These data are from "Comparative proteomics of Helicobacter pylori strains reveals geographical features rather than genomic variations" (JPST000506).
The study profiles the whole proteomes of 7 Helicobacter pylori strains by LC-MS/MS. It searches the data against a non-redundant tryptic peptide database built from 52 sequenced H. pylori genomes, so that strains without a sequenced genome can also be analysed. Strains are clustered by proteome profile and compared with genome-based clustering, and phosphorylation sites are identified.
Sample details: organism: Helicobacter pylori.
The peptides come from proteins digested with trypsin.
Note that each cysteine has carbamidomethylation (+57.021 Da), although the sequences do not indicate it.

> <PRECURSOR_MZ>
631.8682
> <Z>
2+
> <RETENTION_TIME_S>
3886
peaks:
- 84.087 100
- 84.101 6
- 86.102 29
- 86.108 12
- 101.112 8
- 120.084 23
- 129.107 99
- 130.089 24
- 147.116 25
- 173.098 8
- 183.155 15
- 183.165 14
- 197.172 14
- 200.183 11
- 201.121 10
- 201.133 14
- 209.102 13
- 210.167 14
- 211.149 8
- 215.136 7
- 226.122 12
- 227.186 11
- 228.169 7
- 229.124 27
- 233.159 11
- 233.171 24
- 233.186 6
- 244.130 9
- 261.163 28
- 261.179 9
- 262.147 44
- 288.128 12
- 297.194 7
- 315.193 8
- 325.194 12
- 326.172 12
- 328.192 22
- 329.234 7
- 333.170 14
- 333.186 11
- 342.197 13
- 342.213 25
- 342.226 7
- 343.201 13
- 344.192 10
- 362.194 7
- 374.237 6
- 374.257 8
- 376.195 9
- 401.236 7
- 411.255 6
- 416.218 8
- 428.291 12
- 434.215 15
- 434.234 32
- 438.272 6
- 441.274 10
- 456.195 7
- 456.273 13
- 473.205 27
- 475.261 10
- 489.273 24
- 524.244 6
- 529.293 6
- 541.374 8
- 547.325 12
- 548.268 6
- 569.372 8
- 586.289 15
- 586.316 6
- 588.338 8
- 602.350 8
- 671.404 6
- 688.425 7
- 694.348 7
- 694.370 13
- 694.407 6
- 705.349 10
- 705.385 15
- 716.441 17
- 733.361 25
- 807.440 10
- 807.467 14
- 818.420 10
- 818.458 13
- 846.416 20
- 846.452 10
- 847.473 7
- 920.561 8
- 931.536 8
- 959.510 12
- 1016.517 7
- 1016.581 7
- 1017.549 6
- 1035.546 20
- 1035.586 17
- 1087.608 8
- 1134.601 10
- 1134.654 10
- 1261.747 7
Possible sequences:
1. KVDIIFITADK (prob. 99%)
Chemical formula: C59H99N13O17 | Precursor mass error: -5.0 ppm | Intensity explained: 41% | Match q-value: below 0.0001 | Protein's organism: Helicobacter pylori | Precursor neutral mass: 1261.722 Da
Fragment annotation: y1 147.116; y2 262.147; y3 333.170; y4 434.234; y5 547.325; y6 694.370; y7 807.467; y8 920.561; y9 1035.586; y10 1134.654; b2 228.169; b3 343.201; b4 456.273; b5 569.372; b6 716.441; y1-H2O 129.107; y1-NH3 130.089; y2-H2O 244.130; y4-H2O 416.218; y5-H2O 529.293; y9-H2O 1017.549; b2-H2O 210.167; b2-NH3 211.149; b3-H2O 325.194; b3-NH3 326.172; b4-H2O 438.272; a1 101.112; a2 200.183; a3 315.193; a4 428.291; a5 541.374; int VDI 328.192; int VDII 441.274; int DIIF 489.273; imm(F) 120.084